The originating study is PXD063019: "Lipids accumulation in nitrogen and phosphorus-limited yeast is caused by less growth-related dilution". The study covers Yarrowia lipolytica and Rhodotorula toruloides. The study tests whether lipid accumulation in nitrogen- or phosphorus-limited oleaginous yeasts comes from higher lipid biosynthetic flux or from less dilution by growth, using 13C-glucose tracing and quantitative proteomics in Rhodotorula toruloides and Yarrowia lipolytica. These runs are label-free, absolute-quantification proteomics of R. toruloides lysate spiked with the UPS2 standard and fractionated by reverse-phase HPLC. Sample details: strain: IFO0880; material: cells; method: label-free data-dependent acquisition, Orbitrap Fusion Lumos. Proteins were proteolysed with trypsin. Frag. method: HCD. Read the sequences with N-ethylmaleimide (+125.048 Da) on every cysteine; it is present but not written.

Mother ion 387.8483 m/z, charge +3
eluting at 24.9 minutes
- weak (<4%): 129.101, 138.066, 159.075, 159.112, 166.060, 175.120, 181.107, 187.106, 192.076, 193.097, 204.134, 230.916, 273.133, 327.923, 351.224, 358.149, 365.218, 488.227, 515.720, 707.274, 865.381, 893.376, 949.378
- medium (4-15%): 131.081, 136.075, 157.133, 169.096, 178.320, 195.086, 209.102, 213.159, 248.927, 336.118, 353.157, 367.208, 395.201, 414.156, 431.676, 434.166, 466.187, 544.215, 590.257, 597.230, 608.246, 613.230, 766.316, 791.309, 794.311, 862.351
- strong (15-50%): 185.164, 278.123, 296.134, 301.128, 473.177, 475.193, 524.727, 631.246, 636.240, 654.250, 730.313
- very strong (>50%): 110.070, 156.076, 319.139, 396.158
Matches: {"IVSAHGYDYH": "99%"}
Modified residues: none; Molecular formula: C53H72N14O16; Mass error: -1.7 ppm; Explained intensity: 82%; Cleavages seen: 9 of 9; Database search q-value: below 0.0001; Measured neutral mass: 1160.523 Da; Residues whose order the peaks leave open: none
Labelled peaks:
| m/z | ion |
|---|---|
| 156.076 | y1 |
| 110.070 | immonium H |
| 396.158 | y6++ |
| 319.139 | y2 |
| 654.250 | y5 |
| 185.164 | a2 |
| 475.193 | y8++ |
| 473.177 | HGYD internal |
| 524.727 | y9++ |
| 636.240 | y5-H2O |
| 296.134 | SAH internal |
| 301.128 | y2-H2O |
| 278.123 | SAH-H2O internal |
| 791.309 | y6 |
| 431.676 | y7++ |
| 136.075 | immonium Y |
| 209.102 | AH internal |
| 336.118 | GYD internal |
| 195.086 | HG internal |
| 131.081 | SA-CO internal |
| 597.230 | y4 |
| 213.159 | b2 |
| 395.201 | VSAH internal |
| 169.096 | VS-H2O internal |
| 862.351 | y7 |
| 466.187 | y8-H2O++ |
| 434.166 | y3 |
| 353.157 | SAHG internal |
| 949.378 | y8 |
| 515.720 | y9-H2O++ |
| 181.107 | AH-CO internal |
| 187.106 | VS internal |
| 159.112 | VS-CO internal |
| 358.149 | HGY internal |
| 138.066 | y1-H2O |
| 159.075 | SA internal |